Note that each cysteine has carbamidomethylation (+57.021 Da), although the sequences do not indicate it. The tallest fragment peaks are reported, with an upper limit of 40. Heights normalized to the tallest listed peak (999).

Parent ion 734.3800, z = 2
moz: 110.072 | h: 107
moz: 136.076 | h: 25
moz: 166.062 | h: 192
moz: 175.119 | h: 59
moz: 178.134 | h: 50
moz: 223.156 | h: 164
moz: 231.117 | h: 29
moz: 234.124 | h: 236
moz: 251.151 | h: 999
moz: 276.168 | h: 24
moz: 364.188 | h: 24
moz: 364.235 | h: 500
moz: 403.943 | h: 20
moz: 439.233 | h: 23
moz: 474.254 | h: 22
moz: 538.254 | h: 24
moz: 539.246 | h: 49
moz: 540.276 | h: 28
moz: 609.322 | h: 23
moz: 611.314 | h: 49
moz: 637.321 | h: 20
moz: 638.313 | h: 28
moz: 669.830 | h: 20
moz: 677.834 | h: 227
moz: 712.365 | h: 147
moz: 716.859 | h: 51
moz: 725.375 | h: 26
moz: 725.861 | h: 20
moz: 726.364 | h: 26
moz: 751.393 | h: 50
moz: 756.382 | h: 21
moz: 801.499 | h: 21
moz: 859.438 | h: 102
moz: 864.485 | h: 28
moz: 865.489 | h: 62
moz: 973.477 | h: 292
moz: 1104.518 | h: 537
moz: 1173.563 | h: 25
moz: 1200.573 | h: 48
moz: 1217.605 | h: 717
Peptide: LHLMNFTATYTR
Match confidence: very strong, 99%
Alternatives: none
Precursor mass error: +7.8 ppm
Explained intensity: 82%
Bonds covered: 11 of 11
Protein match: 5-azacytidine-induced protein 2 (AZI2, Q9H6S1)
Observed mass: 1466.745 Da
Identified fragments:
mz,ion
175.119,y(1)
276.168,y(2)
439.233,y(3)
540.276,y(4)
611.314,y(5)
712.365,y(6)
859.438,y(7)
973.477,y(8)
1104.518,y(9)
1217.605,y(10)
677.834,y(11)++
251.151,b(2)
364.235,b(3)
609.322,b(5)
756.382,b(6)
1200.573,y(10)-NH3
638.313,b(11)-H2O++
223.156,a(2)
725.375,prec-H2O++
725.861,prec-NH3++
110.072,Imm-H
136.076,Imm-Y
726.364,prec-NH3++ iso1

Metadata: organism=Homo sapiens. The protein sample was treated with trypsin for digestion. The spectra were recorded with HCD fragmentation.